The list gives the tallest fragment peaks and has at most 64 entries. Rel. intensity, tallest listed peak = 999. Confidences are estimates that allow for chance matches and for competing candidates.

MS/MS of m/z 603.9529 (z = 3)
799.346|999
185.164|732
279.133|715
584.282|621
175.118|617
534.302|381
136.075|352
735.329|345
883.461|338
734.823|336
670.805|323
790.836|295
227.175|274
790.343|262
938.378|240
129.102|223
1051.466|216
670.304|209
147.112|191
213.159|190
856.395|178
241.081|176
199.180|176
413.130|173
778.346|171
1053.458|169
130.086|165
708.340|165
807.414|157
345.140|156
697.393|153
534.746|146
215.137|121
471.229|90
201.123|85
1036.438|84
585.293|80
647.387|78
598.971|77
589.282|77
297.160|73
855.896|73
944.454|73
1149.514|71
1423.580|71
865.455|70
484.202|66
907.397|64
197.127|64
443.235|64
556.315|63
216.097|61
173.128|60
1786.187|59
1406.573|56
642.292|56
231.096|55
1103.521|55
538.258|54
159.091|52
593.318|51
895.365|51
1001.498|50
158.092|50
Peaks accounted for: {"y13++": 799.346, "a2+": 185.164, "y9++": 584.282, "y1+": 175.118, "y12++ isotope": 735.329, "y12++": 734.823, "y11++ isotope": 670.805, "y13-NH3++": 790.836, "y13-H2O++": 790.343, "y7-NH3+": 938.378, "y8-NH3+": 1051.466, "y11++": 670.304, "b2+": 213.159, "y6-NH3+": 778.346, "y5+": 708.340, "y8++": 534.746, "y4++": 297.160, "y14++": 855.896, "y4+": 593.318, "y1-NH3+": 158.092}
Rank 1: VIEEGDVLC(+57.02)SDRFDR (0.99)
Chemical formula: C75H120N22O28S
Precursor mass error: +0.3 ppm
Taxon: Mytilus edulis
Precursor neutral mass: 1808.837 Da
Residues the ladder does not order: G5-D6, L8-S10, R12-D14

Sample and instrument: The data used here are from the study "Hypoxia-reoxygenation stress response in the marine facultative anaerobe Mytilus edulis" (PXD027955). Species: Mytilus edulis. Recorded for this sample: material: digestive gland mitochondria; extract: phosphoprotein enrichment; treatment: normoxic control. Proteolysis: trypsin. Data were collected on Q Exactive.